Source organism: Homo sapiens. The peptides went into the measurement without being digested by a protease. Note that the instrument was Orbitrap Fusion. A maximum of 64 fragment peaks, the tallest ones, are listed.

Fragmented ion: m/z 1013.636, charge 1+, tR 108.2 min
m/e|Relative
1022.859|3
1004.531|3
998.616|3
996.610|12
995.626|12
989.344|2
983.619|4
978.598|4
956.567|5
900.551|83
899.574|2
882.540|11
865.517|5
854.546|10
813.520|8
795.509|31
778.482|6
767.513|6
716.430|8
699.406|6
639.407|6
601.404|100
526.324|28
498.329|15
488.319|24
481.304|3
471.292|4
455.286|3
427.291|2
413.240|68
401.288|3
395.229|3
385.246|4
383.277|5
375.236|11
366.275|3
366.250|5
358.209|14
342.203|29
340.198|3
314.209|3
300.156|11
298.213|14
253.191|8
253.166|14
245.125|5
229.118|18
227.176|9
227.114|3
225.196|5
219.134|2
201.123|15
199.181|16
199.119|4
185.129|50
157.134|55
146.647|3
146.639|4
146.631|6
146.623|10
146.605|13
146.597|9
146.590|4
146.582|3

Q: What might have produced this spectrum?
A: {"ALLDIIRSL": "99%"}

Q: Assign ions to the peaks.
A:
- 601.404: y5
- 413.240: b4
- 157.134: a2
- 185.129: b2
- 795.509: b7
- 342.203: internal LLD
- 526.324: b5
- 488.319: y4
- 229.118: internal LD
- 199.181: internal LL-28
- 498.329: a5
- 201.123: y2-18
- 298.213: b3
- 995.626: precursor-18
- 996.610: precursor-17
- 375.236: y3
- 882.540: b8
- 854.546: a8
- 227.176: internal LL
- 716.430: y6
- 767.513: a7
- 778.482: b7-17
- 639.407: b6
- 699.406: y6-17
- 865.517: b8-17
- 383.277: internal IIR
- 385.246: a4
- 471.292: y4-17
- 455.286: internal LLDI
- 395.229: b4-18
- 219.134: y2

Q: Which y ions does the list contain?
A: y2, y3, y4, y5 and y6.

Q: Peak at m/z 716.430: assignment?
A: Ion y6 is the peak at m/z 716.430: the last 6 residues (DIIRSL), charge 1+.